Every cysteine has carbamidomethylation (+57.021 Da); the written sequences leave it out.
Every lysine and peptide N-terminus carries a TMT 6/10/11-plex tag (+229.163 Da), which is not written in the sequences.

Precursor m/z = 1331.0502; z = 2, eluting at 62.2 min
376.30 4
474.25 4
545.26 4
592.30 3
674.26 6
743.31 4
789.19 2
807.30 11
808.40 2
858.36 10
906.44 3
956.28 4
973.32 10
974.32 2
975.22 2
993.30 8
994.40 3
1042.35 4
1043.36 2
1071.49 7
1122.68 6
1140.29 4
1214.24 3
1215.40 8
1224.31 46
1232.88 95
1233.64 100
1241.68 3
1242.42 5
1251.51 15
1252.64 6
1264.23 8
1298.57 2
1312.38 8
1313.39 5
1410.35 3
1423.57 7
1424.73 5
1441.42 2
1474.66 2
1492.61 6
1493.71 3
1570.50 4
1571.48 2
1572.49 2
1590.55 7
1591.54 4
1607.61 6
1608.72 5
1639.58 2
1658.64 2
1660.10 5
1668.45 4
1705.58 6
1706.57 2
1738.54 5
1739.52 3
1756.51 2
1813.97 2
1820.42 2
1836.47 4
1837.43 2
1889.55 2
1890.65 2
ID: MLAES(ph)DDS(ph)GDEESVSQTDK - 99%
Modified residues: phosphorylation on S5 and phosphorylation on S8
Elemental formula: C95[13C]8H169N23[15N]2O50P2S
Theoretical neutral mass: 2660.0855 Da
Precursor error: +0.1 ppm
Share of listed intensity explained: 37%
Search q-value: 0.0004
Taxon: Mus musculus
Order not fixed by the main ion series: M1-A3, S5-D6, G9-D10, S15-Q16, T17-D18
Labelled peaks:
376.30 4 y1+
474.25 4 none
545.26 4 b3+
592.30 3 y3+
674.26 6 b4+
743.31 4 b5-H3PO4+
789.19 2 none
807.30 11 y5+
808.40 2 y5+ iso1
858.36 10 b6-H3PO4+
906.44 3 y6+
956.28 4 b6+
973.32 10 b7-H3PO4+
974.32 2 b7-H3PO4+ iso1
975.22 2 none
993.30 8 y7+
994.40 3 none
1042.35 4 none
1043.36 2 none
1071.49 7 none
1122.68 6 none
1140.29 4 b8-H3PO4+
1214.24 3 none
1215.40 8 none
1224.31 46 none
1232.88 95 none
1233.64 100 none
1241.68 3 none
1242.42 5 none
1251.51 15 y9+
1252.64 6 y9+ iso1
1264.23 8 none
1298.57 2 none
1312.38 8 b10-H3PO4+
1313.39 5 b10-H3PO4+ iso1
1410.35 3 b10+
1423.57 7 y11+
1424.73 5 y11+ iso1
1441.42 2 b11-H3PO4+
1474.66 2 none
1492.61 6 y12-H3PO4+
1493.71 3 y12-H3PO4+ iso1
1570.50 4 b12-H3PO4+
1571.48 2 b12-H3PO4+ iso1
1572.49 2 none
1590.55 7 y12+
1591.54 4 y12+ iso1
1607.61 6 y13-H3PO4+
1608.72 5 y13-H3PO4+ iso1
1639.58 2 none
1658.64 2 none
1660.10 5 none
1668.45 4 b12+
1705.58 6 y13+
1706.57 2 y13+ iso1
1738.54 5 none
1739.52 3 none
1756.51 2 b14-H3PO4+
1813.97 2 none
1820.42 2 none
1836.47 4 b14-H2O+
1837.43 2 b14-H2O+ iso1
1889.55 2 y15-H3PO4+
1890.65 2 y15-H3PO4+ iso1

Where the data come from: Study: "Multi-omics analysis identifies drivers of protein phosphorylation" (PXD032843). Sample source (organism): Mus musculus. The sample: strain: Collaborative Cross strains (mixed in multiplex); material: liver; treatment: fasted 6 hours; extract: Fe-NTA phosphopeptide enrichment; multiplexed samples: male and female mice of 58 Collaborative Cross strains plus pooled reference. For digestion, trypsin was used. Note that fragmentation was by CID. Fragment tolerance: 0.5 m/z.